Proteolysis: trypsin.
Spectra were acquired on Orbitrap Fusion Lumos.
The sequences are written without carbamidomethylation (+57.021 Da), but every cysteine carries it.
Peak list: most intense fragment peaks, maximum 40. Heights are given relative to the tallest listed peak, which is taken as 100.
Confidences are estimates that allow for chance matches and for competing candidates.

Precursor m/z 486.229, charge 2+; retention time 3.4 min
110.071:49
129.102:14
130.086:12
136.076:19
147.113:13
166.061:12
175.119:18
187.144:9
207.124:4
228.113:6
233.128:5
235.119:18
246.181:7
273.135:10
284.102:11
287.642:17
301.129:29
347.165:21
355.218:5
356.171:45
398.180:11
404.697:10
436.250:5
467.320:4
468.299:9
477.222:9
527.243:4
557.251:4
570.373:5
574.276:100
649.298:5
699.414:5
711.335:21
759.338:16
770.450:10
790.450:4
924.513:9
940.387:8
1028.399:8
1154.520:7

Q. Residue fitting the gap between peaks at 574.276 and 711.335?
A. Gap: 137.059 | Match: histidine (H) | Residue mass: 137.059

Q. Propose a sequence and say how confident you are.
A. {"YPHPCAAR": "secure"}

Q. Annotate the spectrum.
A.
110.071 immonium H
136.076 immonium Y
175.119 y1
207.124 int(PH-CO)
233.128 a2
235.119 int(PH)
287.642 y5++
356.171 y6++
398.180 b3
404.697 y7++
477.222 y4
557.251 y5-NH3
574.276 y5
711.335 y6

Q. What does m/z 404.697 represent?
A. At m/z 404.697 the ion is y7++, which denotes the last 7 residues (PHPCAAR), charge 2+.

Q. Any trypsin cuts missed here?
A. Missed sites: 0.

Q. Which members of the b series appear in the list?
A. b3.

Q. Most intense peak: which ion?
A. That's y5 at m/z 574.276, in other words the last 5 residues (PCAAR), charge 1+.